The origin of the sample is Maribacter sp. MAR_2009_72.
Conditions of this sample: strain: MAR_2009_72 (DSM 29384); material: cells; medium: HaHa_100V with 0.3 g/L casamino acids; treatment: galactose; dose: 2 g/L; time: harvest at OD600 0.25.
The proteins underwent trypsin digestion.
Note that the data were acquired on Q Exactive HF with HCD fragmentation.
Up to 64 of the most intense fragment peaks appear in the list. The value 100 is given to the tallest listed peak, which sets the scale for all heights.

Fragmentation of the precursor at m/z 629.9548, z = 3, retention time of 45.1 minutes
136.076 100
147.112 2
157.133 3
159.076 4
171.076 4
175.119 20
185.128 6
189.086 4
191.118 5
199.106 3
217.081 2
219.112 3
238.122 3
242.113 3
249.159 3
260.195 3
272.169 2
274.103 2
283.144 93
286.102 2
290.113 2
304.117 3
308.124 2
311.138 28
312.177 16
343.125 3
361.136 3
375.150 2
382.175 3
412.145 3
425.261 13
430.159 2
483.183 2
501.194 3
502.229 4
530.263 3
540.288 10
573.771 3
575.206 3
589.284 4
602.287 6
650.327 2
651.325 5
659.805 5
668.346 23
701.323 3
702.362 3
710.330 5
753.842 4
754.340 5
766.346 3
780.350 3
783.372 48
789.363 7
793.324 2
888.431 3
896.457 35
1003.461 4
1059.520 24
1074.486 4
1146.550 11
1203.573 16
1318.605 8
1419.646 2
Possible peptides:
- YFASTDGSYIDQDIHR, probability 99%
Mods: none; Chemical formula: C83H118N22O29; Calculated mass: 1886.8435 Da; Backbone bonds with an ion: 14 of 15; Order taken from the database: Y1-F2
Fragment matches: 175.119: y_1 | 312.177: y_2 | 425.261: y_3 | 540.288: y_4 | 668.346: y_5 | 783.372: y_6 | 896.457: y_7 | 1059.520: y_8 | 530.263: y_8^2 | 1146.550: y_9 | 1203.573: y_10 | 602.287: y_10^2 | 1318.605: y_11 | 659.805: y_11^2 | 1419.646: y_12 | 710.330: y_12^2 | 753.842: y_13^2 | 789.363: y_14^2 | 311.138: b_2 | 382.175: b_3 | 651.325: y_5-NH3 | 766.346: y_6-NH3 | 701.323: y_12-H2O^2 | 780.350: y_14-H2O^2 | 283.144: a_2 | 159.076: int AS | 171.076: int ST-H2O | 189.086: int ST | 191.118: int FA-CO | 217.081: int TD | 219.112: int FA | 274.103: int TDG | 290.113: int GSY-H2O | 308.124: int GSY | 361.136: int STDG | 375.150: int ASTD | 136.076: Y immonium | 754.340: y_13^2+i